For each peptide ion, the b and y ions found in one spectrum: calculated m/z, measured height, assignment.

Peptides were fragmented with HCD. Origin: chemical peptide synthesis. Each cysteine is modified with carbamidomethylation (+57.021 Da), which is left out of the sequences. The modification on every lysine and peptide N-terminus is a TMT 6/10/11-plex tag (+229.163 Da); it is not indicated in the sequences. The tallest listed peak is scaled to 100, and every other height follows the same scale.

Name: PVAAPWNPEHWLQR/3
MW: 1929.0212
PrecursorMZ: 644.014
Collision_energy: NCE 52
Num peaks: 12
175.119 19 y1
303.178 7 y2
327.223 3 b1
370.204 2 y5++
416.262 9 y3
426.291 63 b2
497.328 100 b3
568.366 50 b4
602.341 9 y4
665.418 1 b5
739.400 6 y5
965.495 3 y7

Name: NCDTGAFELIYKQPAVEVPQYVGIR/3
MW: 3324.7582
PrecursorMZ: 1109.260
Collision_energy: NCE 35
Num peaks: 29
175.119 25 y1
344.213 15 b1
345.224 11 y3
444.293 7 y4
504.244 9 b2
607.356 7 y5
619.271 60 b3
720.318 9 b4
777.340 13 b5
832.468 49 y7
848.377 25 b6
907.030 13 y14++
931.536 31 y8
935.992 31 b12++
988.562 15 y15++
995.445 15 b7
1000.022 35 b13++
1060.579 24 y9
1124.488 36 b8
1133.601 9 b16++
1159.647 11 y10
1198.122 13 b17++
1230.684 9 y11
1237.572 27 b9
1247.656 9 b18++
1327.737 100 y12
1350.656 22 b10
1455.795 16 y13
1513.719 7 b11

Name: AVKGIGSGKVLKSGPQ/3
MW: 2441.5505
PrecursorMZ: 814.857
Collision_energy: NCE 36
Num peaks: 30
147.076 7 y1
244.129 21 y2
301.151 4 y3
301.207 30 b1
379.270 3 b3++
388.183 3 y4
400.276 19 b2
407.781 4 b4++
464.323 5 b5++
492.834 4 b6++
536.350 4 b7++
657.929 2 y8++
686.440 14 y9++
743.490 34 b9++
745.441 23 y5
757.534 17 b3
793.024 22 b10++
814.555 100 b4
843.519 10 y13++
849.566 16 b11++
858.525 20 y6
927.639 12 b5
957.593 10 y7
984.661 9 b6
1022.148 22 y14++
1028.195 5 b12++
1071.693 16 b7
1100.222 4 b14++
1128.714 5 b8
1515.926 5 y11

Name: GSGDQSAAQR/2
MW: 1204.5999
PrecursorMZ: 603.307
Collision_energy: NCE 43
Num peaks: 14
175.119 100 y1
287.192 11 b1
303.178 11 y2
374.215 16 y3
431.245 11 b3
445.252 12 y4
532.284 14 y5
546.272 100 b4
660.342 82 y6
674.331 32 b5
761.363 52 b6
832.391 46 y8
903.437 25 b8
919.423 7 y9

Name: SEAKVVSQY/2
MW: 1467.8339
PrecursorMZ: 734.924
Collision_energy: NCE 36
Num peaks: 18
182.081 2 y1
310.140 2 y2
317.202 12 b1
397.172 2 y3
437.774 44 b4++
446.245 27 b2
487.308 84 b5++
517.282 14 b3
536.842 100 b6++
580.358 67 b7++
644.387 62 b8++
874.540 16 b4
952.567 10 y6
973.608 16 b5
1023.604 16 y7
1072.677 12 b6
1152.646 11 y8
1159.709 7 b7

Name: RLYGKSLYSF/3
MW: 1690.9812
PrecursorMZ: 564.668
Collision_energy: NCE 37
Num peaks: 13
166.086 93 y1
193.639 13 b1++
253.118 75 y2
386.271 12 b1
416.182 6 y3
538.853 14 b5++
582.369 63 b6++
638.911 100 b7++
719.440 14 b4
720.442 54 b8++
763.958 26 b9++
1030.577 10 y7
1193.640 8 y8